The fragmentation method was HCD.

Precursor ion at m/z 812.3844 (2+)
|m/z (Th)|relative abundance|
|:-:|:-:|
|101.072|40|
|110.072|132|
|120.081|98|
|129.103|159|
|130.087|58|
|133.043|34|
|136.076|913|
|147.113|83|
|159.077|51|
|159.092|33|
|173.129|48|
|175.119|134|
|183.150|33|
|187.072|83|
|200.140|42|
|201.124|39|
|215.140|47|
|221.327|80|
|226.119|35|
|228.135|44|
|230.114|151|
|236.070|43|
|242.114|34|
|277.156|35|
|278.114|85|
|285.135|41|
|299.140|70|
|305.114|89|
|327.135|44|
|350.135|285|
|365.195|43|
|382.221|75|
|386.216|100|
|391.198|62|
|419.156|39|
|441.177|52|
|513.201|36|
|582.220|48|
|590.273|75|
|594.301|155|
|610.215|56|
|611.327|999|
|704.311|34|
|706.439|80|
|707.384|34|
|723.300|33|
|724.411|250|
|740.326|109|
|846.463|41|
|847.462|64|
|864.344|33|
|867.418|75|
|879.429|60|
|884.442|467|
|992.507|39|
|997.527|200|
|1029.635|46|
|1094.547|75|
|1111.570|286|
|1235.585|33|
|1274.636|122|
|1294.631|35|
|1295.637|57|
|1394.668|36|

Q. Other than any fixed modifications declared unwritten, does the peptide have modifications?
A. Yes, it has carbamidomethylation on C7.

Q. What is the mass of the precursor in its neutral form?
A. Mass (neutral) 1622.754 Da, computed as (m/z − 1.00728) × 2.

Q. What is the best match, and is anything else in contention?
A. DAYYNLC[+57.0215]LPQRPN
Est. probability: 99%

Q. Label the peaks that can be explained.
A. [(101.07, "immonium Q"), (133.04, "immonium C(cam)"), (136.08, "immonium Y"), (159.08, "a2"), (187.07, "b2"), (200.14, "int. NL-CO"), (226.12, "int. PQ"), (228.14, "int. NL"), (230.11, "y2"), (278.11, "int. YN"), (299.14, "int. YY-CO"), (327.14, "int. YY"), (350.14, "b3"), (382.22, "int. PQR"), (386.22, "y3"), (391.20, "int. YNL"), (441.18, "int. YYN"), (513.20, "b4"), (594.30, "y5-NH3"), (610.22, "b5-NH3"), (611.33, "y5"), (707.38, "y6-NH3"), (723.30, "b6-NH3"), (724.41, "y6"), (740.33, "b6"), (867.42, "y7-NH3"), (884.44, "y7"), (997.53, "y8"), (1094.55, "y9-NH3"), (1111.57, "y9"), (1274.64, "y10"), (1394.67, "b11")]

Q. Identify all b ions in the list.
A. b2, b3, b4, b6 and b11.

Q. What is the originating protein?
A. Ufm1-specific protease 2 (UFSP2, Q9NUQ7), residues 455 to 467.

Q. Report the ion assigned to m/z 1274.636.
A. That peak, m/z 1274.636, is y10: the last 10 residues (YNLCLPQRPN), charge 1+.